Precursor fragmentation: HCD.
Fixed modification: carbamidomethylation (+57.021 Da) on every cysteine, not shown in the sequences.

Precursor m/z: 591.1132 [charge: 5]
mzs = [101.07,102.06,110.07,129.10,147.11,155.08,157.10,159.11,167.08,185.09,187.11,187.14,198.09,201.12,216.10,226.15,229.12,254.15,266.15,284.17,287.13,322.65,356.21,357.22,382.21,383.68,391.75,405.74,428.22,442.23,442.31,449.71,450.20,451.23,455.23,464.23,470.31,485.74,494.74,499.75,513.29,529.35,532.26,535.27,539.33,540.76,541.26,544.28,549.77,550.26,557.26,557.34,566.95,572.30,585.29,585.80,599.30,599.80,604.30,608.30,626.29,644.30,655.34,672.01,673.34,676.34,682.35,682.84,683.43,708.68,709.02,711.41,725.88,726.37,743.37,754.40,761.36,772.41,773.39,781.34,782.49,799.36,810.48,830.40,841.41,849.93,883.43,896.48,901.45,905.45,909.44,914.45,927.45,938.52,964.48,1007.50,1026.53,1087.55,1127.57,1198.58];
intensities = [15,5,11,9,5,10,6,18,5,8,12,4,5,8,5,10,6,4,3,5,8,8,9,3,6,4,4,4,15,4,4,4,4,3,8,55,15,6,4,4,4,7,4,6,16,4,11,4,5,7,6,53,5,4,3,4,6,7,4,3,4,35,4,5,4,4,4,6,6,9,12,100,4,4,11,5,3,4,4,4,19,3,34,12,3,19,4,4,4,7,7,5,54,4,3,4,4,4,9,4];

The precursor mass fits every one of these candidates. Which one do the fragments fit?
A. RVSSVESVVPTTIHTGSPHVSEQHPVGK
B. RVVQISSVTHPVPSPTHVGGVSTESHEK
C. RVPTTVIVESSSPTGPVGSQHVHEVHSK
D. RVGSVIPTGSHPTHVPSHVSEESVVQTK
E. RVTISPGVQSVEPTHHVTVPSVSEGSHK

Answer: E (RVTISPGVQSVEPTHHVTVPSVSEGSHK). Ion types: b and y; matched: 1 for A, 3 for B, 2 for C, 3 for D and 26 for E.

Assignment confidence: very strong
Interpreted peaks:
147.11  y1
284.17  y2
428.22  y4
557.26  y5
644.30  y6
322.65  y6(2+)
743.37  y7
830.40  y8
927.45  y9
464.23  y9(2+)
1026.53  y10
1127.57  y11
682.35  y13(2+)
849.93  y16(2+)
566.95  y16(3+)
914.45  y17(2+)
1007.50  y19(2+)
672.01  y19(3+)
357.22  b3
470.31  b4
557.34  b5
711.41  b7
356.21  b7(2+)
810.48  b8
405.74  b8(2+)
513.29  b10(2+)
129.10  y1-H2O
626.29  y6-H2O
909.44  y9-H2O
455.23  y9-H2O(2+)
841.41  y16-NH3(2+)
905.45  y17-H2O(2+)
539.33  b5-H2O
442.31  a4
529.35  a5
782.49  a8
155.08  int PG
157.10  int GV
159.11  int SV-CO
167.08  int SP-H2O
185.09  int SP
187.11  int SV
198.09  int QS-H2O
201.12  int VT
216.10  int QS
229.12  int VE
254.15  int PGV
382.21  int PGVQ
572.30  int PTHHV
673.34  int PTHHVT
101.07  imm. Q
102.06  imm. E
110.07  imm. H